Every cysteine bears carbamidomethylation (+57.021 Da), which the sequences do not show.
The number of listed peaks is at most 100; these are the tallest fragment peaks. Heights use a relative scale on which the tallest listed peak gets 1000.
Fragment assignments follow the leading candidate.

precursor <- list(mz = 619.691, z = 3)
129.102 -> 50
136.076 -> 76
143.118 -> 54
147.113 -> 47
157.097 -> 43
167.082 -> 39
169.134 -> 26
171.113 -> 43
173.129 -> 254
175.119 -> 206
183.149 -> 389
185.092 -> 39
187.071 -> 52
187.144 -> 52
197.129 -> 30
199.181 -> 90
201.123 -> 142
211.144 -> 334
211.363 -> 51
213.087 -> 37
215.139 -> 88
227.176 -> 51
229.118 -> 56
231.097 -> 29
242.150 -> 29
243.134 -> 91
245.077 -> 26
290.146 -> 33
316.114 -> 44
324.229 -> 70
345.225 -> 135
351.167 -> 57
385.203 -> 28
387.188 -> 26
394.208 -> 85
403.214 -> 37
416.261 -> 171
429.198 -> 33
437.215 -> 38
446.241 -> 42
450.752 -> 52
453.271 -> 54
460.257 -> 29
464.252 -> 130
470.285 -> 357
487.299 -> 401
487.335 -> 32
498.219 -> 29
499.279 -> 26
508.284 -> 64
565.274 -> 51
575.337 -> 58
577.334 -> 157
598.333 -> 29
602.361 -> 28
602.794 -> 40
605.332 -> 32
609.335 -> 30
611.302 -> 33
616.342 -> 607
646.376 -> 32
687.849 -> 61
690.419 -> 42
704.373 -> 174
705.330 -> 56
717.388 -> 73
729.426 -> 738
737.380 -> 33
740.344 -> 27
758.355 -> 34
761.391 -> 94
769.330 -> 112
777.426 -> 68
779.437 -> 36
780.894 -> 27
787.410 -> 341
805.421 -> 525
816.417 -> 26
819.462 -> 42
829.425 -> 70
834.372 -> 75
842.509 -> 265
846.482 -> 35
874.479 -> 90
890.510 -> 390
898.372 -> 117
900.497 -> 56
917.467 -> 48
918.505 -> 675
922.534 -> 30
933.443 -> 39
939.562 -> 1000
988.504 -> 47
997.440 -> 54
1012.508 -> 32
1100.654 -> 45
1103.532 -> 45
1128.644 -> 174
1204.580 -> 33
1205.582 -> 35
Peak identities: {"int GI-28": 143.118, "int GI": 171.113, "y1": 175.119, "int LP-28": 183.149, "int TL-28": 187.144, "int TL-18": 197.129, "int LL-28": 199.181, "int LP": 211.144, "int TE-18": 213.087, "int TL": 215.139, "int LL": 227.176, "int TE": 231.097, "int AGI": 242.150, "int LE": 243.134, "int LPL": 324.229, "y3": 345.225, "b7-18^2+": 394.208, "b7^2+": 403.214, "y4": 416.261, "b8-18^2+": 450.752, "int PLLE": 453.271, "y9^2+": 470.285, "y5": 487.299, "b9-18^2+": 499.279, "b9^2+": 508.284, "y6-18": 598.333, "y6": 616.342, "b6": 704.373, "y7": 729.426, "a7": 777.426, "b7-18": 787.410, "b7": 805.421, "y8": 842.509, "a8": 890.510, "b8-18": 900.497, "b8": 918.505, "y9-17": 922.534, "y9": 939.562, "a10": 1100.654, "b10": 1128.644}
Possible identities:
1. GRIFTETLPLLEAAGIR [99%]
PTMs: none | Matched intensity: 71% | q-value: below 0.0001 | Taxon: Cupriavidus necator | Neutral mass: 1856.051 Da

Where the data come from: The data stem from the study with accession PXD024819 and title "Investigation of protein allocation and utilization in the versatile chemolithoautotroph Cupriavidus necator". Material from Cupriavidus necator H16 was analysed. Sample details: strain: H16 (DSM 428); genome: GCA_000009285.2; material: whole cells; setting: chemostat steady state; medium: minimal medium, ammonium limitation (fructose carbon source); dilution rate: 0.20 per hour. The peptides result from digestion with trypsin. The instrument was Q Exactive HF, and the fragmentation method was HCD.